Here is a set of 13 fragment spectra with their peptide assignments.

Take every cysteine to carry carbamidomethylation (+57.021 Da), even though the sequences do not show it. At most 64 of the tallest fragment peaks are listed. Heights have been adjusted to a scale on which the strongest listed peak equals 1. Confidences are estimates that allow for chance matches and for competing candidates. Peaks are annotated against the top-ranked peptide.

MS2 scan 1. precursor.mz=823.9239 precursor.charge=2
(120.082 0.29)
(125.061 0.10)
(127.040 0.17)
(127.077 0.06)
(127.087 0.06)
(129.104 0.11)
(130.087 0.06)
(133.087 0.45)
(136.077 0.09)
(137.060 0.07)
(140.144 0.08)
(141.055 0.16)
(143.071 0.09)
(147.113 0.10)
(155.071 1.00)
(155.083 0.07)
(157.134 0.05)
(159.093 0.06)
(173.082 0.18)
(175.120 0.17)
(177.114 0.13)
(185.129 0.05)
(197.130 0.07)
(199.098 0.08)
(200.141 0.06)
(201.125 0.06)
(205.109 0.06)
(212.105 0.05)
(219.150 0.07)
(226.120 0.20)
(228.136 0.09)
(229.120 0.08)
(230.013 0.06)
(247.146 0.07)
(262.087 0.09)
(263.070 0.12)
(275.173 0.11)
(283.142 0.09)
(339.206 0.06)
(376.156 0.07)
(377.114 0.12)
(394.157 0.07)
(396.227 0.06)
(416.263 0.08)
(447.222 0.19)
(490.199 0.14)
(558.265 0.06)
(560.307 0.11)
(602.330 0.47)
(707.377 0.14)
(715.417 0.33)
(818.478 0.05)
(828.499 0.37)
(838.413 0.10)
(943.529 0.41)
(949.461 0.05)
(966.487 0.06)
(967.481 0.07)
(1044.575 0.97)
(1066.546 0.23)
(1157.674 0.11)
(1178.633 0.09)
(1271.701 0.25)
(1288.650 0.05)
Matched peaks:
1044.575 y9
602.330 y5
943.529 y8
828.499 y7
715.417 y6
1271.701 y11
175.120 y1
490.199 b4
377.114 internal DM(ox)N
416.263 y3
229.120 b2
376.156 b3
201.125 a2
What it could be: {"IDM(ox)NLTDLLGELQR": "confident"}

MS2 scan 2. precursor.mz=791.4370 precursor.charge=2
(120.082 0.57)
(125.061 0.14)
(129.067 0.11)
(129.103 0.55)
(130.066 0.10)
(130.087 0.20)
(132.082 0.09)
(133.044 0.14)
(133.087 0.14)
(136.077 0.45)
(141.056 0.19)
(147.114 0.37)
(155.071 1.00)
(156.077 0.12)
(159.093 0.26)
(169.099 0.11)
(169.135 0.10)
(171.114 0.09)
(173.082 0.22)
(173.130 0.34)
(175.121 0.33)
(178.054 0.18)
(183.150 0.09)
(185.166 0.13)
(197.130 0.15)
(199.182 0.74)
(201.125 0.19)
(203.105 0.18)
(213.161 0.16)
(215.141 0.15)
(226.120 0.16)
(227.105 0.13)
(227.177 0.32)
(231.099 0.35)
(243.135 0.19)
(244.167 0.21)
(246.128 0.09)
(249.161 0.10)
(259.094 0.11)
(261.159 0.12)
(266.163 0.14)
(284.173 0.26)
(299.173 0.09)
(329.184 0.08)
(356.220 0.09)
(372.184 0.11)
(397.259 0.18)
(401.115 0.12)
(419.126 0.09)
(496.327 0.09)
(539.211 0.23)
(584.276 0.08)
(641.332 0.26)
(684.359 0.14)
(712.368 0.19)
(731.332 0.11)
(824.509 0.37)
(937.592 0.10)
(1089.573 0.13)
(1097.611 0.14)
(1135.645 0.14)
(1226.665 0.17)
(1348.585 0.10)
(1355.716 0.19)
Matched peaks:
199.182 a2
129.103 y1-H2O
824.509 y7
147.114 y1
227.177 b2
284.173 y2
130.087 y1-NH3
1355.716 y11
397.259 y3
1226.665 y10
1097.611 y9
133.044 immonium C(cam)
266.163 y2-H2O
401.115 internal EEC-H2O
937.592 y8
356.220 b3
496.327 y4
419.126 internal EEC
329.184 internal ISQ
What it could be: {"LIEECISQIVLHK": "confident"}

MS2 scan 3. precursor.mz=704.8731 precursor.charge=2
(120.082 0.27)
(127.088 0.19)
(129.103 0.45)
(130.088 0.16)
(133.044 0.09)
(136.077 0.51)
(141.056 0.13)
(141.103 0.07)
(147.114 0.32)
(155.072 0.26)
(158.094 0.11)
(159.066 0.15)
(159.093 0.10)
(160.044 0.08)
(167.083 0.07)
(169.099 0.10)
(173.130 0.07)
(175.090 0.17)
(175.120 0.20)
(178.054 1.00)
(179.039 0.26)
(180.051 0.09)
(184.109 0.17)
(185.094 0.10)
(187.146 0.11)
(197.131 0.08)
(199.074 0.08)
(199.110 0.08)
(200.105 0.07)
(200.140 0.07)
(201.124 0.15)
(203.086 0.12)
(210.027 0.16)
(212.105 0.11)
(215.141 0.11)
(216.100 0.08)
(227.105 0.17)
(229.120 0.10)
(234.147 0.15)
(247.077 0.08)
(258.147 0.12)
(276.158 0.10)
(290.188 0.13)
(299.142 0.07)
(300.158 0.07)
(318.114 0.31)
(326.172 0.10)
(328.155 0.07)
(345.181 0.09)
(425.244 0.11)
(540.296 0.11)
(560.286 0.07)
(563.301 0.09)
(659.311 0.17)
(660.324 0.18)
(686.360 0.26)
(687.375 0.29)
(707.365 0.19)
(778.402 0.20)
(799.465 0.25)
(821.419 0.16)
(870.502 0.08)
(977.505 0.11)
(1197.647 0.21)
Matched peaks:
129.103 y1-H2O
147.114 y1
799.465 y7
1197.647 y11
184.109 a2
130.088 y1-NH3
258.147 y2-H2O
212.105 b2
276.158 y2
870.502 y8
What it could be: {"NPPETAPVEVVEK": "probable"}

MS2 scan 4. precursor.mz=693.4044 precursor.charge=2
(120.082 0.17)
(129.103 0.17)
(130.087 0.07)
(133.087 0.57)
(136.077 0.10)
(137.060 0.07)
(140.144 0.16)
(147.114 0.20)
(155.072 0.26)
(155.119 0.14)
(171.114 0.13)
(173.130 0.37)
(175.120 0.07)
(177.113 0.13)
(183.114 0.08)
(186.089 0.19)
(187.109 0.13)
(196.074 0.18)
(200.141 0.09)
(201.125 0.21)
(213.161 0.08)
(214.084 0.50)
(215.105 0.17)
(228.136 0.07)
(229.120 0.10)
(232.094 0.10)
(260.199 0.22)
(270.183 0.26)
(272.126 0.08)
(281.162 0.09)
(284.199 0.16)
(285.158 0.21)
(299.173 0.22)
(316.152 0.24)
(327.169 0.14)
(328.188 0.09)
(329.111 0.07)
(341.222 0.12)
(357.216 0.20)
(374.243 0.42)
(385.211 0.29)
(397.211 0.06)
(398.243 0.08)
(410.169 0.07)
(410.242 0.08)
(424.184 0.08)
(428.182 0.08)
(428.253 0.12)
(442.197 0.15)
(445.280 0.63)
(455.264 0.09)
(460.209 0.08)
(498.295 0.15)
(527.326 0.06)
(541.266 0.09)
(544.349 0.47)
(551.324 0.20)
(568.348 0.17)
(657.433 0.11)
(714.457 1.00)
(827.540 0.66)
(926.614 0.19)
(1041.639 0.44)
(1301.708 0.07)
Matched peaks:
714.457 y7
827.540 y8
445.280 y4
214.084 b3-H2O
544.349 y5
1041.639 y10
374.243 y3
173.130 internal SI-CO
385.211 internal DVLG
270.183 internal VLG
316.152 internal SID
299.173 internal ANL
260.199 y2
201.125 internal SI
285.158 internal VAN
357.216 y3-NH3
147.114 y1
186.089 internal AN
926.614 y9
215.105 internal DV
129.103 y1-H2O
284.199 internal LGI
442.197 b5-H2O
327.169 b4-H2O
171.114 internal LG
187.109 internal DV-CO
428.253 y4-NH3
341.222 internal GIVA
657.433 y6
232.094 b3
229.120 internal ID
541.266 b6-H2O
328.188 internal IDV
200.141 internal NL-CO
183.114 internal SI-H2O
460.209 b5
213.161 internal VL
398.243 internal IVAN
130.087 y1-NH3
228.136 internal NL
527.326 y5-NH3
What it could be: {"GSSIDVLGIVANLK": "confident"}

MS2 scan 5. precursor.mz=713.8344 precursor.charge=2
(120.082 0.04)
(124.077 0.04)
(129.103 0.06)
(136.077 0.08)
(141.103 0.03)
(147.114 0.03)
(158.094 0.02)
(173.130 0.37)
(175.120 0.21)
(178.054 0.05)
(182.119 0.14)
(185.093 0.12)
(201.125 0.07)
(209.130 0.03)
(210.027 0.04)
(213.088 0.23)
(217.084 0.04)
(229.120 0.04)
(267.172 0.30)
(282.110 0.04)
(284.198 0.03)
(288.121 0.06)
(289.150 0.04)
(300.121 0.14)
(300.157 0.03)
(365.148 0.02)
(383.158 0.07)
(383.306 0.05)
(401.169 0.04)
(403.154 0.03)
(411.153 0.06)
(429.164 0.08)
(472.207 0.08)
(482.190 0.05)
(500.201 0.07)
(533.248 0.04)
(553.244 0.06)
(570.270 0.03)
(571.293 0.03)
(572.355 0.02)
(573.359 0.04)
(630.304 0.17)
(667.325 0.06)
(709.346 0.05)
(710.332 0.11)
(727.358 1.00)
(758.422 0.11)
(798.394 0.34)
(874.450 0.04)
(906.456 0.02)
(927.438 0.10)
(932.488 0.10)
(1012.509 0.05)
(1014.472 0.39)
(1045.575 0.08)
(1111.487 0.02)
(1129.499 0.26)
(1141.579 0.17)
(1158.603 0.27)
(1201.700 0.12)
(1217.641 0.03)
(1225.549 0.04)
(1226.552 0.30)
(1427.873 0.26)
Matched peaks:
727.358 y6
1014.472 y9
173.130 a2
798.394 y7
1226.552 y11
1129.499 y10
213.088 internal PD
175.120 y1
630.304 y5
300.121 internal PDS
185.093 internal PD-CO
710.332 y6-NH3
927.438 y8
429.164 internal PDSE
500.201 internal PDSEA
201.125 b2
288.121 internal SEA
553.244 internal PPGWD
709.346 y6-H2O
533.248 y4
282.110 internal PDS-H2O
217.084 internal SE
158.094 y1-NH3
1111.487 y10-H2O
What it could be: {"TVPDSEAPPGWDR": "confident"}

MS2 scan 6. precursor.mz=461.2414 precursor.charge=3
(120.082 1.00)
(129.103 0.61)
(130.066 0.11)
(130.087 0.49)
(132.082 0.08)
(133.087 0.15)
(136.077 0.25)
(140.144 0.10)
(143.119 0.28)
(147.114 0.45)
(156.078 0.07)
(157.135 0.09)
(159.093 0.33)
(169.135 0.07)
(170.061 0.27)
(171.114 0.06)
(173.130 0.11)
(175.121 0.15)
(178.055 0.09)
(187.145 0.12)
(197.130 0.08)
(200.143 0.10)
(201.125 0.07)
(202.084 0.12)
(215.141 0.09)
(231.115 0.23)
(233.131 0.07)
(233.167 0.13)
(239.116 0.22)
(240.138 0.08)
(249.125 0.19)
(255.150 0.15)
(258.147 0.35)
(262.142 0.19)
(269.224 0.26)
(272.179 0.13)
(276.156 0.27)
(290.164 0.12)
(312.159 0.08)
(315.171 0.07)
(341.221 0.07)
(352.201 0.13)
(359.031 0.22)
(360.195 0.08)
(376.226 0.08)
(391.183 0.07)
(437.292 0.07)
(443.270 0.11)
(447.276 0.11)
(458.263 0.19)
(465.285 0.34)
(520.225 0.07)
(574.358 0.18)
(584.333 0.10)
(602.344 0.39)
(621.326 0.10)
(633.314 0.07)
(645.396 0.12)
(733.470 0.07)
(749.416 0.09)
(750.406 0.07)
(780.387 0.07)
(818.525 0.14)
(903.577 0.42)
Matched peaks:
120.082 immonium F
129.103 y1-H2O
130.087 y1-NH3
147.114 y1
602.344 b5
258.147 y2-H2O
465.285 b4
276.156 y2
239.116 b2
352.201 b3
447.276 b4-H2O
584.333 b5-H2O
749.416 b6
520.225 y4
633.314 y5
780.387 y6
391.183 y3
437.292 a4
What it could be: {"HTLLHFLEDEK": "confident"}

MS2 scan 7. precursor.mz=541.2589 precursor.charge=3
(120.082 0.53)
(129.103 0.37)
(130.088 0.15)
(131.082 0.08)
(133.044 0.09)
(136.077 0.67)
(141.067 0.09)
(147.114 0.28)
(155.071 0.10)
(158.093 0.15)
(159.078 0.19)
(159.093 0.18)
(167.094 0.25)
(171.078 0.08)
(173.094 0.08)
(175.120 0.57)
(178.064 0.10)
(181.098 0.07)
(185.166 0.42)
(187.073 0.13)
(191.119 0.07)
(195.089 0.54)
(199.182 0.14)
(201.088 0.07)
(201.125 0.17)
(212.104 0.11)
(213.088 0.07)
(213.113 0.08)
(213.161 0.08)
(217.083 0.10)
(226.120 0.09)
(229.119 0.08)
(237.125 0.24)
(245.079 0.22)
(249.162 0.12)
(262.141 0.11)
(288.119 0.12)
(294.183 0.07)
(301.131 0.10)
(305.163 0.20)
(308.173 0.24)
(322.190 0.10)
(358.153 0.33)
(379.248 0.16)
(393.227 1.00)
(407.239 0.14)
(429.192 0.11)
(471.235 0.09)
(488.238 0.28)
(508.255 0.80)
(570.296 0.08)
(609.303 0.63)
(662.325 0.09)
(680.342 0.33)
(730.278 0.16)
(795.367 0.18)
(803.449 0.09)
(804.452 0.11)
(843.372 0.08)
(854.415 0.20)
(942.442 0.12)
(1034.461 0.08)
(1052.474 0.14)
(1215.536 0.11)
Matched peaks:
393.227 y3
508.255 y4
136.077 immonium Y
609.303 y5
175.120 y1
195.089 internal GH
120.082 immonium F
185.166 a2
358.153 internal GHY
680.342 y6
167.094 internal GH-CO
308.173 internal IGH
245.079 internal ED
305.163 y2-NH3
159.078 internal GE-CO
795.367 y7
379.248 a4
158.093 y1-NH3
1052.474 y10
407.239 b4
187.073 internal GE
288.119 internal DAT
942.442 b9
1215.536 y11
429.192 internal GHYA
322.190 y2
217.083 internal TD
301.131 internal HY
471.235 internal IGHY
662.325 y6-H2O
173.094 internal AT
213.161 b2
1034.461 y10-H2O
What it could be: {"VIGHYAGEDATDAFR": "confident"}

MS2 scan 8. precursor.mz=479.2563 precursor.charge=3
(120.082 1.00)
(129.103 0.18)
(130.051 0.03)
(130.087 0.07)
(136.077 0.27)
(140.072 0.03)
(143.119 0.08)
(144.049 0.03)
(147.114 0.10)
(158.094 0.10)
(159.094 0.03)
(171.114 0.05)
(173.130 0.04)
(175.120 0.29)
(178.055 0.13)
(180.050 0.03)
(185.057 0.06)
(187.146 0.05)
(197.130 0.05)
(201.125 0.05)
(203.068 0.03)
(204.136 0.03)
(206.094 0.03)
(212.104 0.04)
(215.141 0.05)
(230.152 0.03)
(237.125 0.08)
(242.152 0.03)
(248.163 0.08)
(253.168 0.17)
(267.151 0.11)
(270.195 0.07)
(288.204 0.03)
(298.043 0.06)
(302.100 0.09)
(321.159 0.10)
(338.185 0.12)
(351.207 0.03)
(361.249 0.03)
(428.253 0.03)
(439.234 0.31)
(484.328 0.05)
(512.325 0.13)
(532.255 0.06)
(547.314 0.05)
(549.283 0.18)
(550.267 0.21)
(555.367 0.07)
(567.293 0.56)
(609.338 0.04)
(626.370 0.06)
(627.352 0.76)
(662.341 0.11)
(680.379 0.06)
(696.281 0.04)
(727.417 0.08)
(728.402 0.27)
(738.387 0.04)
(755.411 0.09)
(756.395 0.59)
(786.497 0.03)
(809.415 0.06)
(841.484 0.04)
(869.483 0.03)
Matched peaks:
175.120 y1
136.077 immonium Y
338.185 y2
321.159 y2-NH3
158.094 y1-NH3
680.379 y4
809.415 y5
738.387 b6-H2O
159.094 immonium W
242.152 b2
What it could be: {"QLKAWEWRYR": "probable"}

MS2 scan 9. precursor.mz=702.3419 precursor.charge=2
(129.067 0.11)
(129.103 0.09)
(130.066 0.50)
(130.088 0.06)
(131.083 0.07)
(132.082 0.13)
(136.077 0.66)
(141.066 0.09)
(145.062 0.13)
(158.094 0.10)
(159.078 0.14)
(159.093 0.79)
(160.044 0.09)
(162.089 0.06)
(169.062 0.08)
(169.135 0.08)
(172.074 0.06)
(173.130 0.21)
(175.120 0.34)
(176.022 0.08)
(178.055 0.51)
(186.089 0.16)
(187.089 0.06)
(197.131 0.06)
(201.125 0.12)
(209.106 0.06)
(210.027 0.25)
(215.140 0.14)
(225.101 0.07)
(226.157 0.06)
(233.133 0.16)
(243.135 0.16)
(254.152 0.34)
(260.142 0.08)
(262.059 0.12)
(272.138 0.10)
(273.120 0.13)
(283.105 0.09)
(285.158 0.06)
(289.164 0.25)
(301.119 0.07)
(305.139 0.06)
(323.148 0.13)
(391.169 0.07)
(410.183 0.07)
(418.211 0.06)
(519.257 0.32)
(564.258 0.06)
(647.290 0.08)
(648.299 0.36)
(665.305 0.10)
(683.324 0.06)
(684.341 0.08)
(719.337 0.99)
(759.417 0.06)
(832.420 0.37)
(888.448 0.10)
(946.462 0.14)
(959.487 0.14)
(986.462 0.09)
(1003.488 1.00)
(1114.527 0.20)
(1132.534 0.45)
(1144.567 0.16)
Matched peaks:
1003.488 y9
719.337 y6
1132.534 y10
832.420 y7
648.299 y5
254.152 b3-H2O
175.120 y1
519.257 y4
289.164 y2
173.130 internal SL-CO
1114.527 y10-H2O
243.135 internal LE
215.140 internal LE-CO
946.462 y8
159.078 b2
201.125 internal SL
158.094 y1-NH3
272.138 y2-NH3
986.462 y9-NH3
141.066 b2-H2O
283.105 internal EGN-H2O
131.083 a2
301.119 internal EGN
418.211 y3
285.158 internal GNL
172.074 internal GN
What it could be: {"ASLEGNLAETENR": "confident"}

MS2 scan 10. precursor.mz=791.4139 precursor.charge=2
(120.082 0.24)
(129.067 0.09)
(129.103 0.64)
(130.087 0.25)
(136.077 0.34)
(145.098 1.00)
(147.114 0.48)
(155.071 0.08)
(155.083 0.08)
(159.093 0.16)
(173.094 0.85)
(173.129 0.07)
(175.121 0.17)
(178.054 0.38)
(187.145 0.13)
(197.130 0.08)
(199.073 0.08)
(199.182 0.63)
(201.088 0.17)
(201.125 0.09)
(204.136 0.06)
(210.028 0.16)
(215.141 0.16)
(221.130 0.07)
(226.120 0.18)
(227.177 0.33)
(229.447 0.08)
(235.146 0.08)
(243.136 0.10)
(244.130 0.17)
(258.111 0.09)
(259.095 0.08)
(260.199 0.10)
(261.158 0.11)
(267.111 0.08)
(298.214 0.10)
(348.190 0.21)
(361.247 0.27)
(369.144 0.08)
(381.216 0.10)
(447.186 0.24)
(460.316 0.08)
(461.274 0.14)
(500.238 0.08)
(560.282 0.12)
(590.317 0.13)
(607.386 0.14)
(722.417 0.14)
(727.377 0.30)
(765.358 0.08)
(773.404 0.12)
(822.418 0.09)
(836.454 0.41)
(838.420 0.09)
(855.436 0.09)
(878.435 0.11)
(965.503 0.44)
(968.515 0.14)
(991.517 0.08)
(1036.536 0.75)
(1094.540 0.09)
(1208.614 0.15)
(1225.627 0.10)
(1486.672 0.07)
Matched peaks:
129.103 y1-H2O
199.182 a2
147.114 y1
836.454 b7-H2O
227.177 b2
727.377 y6
130.087 y1-NH3
348.190 y3
244.130 y2-NH3
968.515 y8
461.274 y4
590.317 y5
261.158 y2
1225.627 y10
855.436 y7
500.238 internal LEEQ
991.517 b8
What it could be: {"LLEEQLQHEISNK at M+1": "probable"}

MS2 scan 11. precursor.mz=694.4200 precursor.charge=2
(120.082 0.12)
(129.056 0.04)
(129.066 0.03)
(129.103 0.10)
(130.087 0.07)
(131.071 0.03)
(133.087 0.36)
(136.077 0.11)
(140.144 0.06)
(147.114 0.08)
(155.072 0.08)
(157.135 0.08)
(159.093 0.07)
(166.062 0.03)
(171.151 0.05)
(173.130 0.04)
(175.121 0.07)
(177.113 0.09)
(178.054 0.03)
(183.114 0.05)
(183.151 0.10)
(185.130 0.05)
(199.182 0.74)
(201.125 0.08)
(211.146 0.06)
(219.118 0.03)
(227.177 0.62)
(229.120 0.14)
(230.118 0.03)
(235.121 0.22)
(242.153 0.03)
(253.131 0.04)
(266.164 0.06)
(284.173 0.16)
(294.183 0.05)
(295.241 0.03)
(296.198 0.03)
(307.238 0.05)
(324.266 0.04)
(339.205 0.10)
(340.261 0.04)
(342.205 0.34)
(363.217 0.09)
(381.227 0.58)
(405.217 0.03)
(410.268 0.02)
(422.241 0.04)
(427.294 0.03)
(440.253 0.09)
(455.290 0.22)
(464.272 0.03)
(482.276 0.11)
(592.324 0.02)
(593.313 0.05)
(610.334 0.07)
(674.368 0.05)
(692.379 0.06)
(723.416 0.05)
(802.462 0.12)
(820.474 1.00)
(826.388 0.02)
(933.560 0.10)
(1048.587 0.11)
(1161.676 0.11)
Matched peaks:
820.474 y7
199.182 a2
227.177 b2
381.227 y3
342.205 internal LLD
455.290 b4
235.121 internal PH
284.173 y2
229.120 internal LD
802.462 y7-H2O
1048.587 y9
1161.676 y10
482.276 y4
339.205 internal PLQ
183.151 internal IP-CO
129.103 y1-H2O
933.560 y8
363.217 y3-H2O
440.253 internal PLQT
201.125 internal LD-CO
147.114 y1
610.334 y5
130.087 y1-NH3
211.146 internal IP
266.164 y2-H2O
674.368 internal PLQTPH
593.313 y5-NH3
723.416 y6
340.261 b3
427.294 a4
242.153 internal LQ
592.324 y5-H2O
What it could be: {"LLLDIPLQTPHK": "confident"}

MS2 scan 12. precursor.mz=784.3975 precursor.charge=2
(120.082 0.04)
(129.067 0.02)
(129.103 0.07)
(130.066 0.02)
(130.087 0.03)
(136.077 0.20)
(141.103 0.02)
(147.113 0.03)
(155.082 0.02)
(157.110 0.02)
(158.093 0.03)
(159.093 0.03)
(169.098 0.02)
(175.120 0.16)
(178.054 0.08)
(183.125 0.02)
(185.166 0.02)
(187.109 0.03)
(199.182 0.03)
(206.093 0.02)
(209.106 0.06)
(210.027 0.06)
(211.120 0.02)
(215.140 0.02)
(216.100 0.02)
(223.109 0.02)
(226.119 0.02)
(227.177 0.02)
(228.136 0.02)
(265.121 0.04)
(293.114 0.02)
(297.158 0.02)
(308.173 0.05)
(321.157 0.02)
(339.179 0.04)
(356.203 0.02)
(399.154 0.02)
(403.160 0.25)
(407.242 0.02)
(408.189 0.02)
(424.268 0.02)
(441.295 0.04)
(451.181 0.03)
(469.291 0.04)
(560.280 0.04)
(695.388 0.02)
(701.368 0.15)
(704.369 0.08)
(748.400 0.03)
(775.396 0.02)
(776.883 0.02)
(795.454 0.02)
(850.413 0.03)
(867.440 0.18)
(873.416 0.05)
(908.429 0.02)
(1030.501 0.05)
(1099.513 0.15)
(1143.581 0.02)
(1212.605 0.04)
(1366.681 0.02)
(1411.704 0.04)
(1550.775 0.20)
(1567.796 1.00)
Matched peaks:
1567.796 p
136.077 immonium Y
867.440 b8
175.120 y1
701.368 y5
1099.513 y9
1030.501 b9
873.416 y7
1411.704 y12
1212.605 y10
339.179 b3-NH3
441.295 a4
469.291 b4
158.093 y1-NH3
850.413 b8-NH3
211.120 b2-NH3
695.388 b6
157.110 y1-H2O
399.154 internal PEGD
1143.581 b10
321.157 y2-NH3
356.203 b3
408.189 y3-NH3
775.396 p-H2O 2+
What it could be: {"RAQIPEGDYLSYR": "confident"}

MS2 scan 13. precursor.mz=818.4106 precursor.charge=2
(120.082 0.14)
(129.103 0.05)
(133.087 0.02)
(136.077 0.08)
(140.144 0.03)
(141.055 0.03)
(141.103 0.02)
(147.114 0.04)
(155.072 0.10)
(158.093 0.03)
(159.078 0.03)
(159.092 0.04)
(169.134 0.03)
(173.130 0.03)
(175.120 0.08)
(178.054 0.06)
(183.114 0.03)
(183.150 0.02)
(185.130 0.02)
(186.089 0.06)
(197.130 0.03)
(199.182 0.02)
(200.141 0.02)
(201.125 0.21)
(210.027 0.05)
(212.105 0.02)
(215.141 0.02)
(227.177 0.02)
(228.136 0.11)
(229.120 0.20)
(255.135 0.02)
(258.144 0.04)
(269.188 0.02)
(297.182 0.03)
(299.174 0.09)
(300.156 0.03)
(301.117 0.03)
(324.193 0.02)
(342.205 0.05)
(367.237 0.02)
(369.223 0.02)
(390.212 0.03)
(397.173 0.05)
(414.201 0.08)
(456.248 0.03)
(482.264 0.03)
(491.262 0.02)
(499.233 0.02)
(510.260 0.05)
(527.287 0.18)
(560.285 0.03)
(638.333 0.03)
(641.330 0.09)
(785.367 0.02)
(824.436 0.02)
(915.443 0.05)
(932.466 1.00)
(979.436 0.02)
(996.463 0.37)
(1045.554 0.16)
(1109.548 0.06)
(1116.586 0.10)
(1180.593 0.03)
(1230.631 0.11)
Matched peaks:
932.466 y8-CH4SO
996.463 y8
201.125 a2
229.120 b2
527.287 b5
1045.554 y9-CH4SO
120.082 immonium F
1230.631 y11-CH4SO
1116.586 y10-CH4SO
299.174 internal LNA
175.120 y1
1109.548 y9
342.205 b3
510.260 b5-NH3
158.093 y1-NH3
456.248 b4
1180.593 y10
638.333 y5
390.212 y3
324.193 b3-H2O
491.262 y4
979.436 y8-NH3
785.367 y6
What it could be: {"DLLNALPNM(ox)FTNTR": "confident"}

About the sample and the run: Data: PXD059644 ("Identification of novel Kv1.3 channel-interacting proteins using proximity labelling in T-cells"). Origin (species): Homo sapiens. Proximity-labelling proteomics to find proteins interacting with the Kv1.3 potassium channel in Jurkat T cells. TurboID was fused to the N or C terminus of Kv1.3, or to a C-terminal fusion lacking the PDZ-binding motif, and stably expressed. Biotinylated proteins (streptavidin pull-down) and whole-cell proteomes were compared with untransduced control cells (n=3 per group). The protease here was trypsin. MS used: Q Exactive. Fragments with a clear isotope pattern were recalculated as singly charged ions.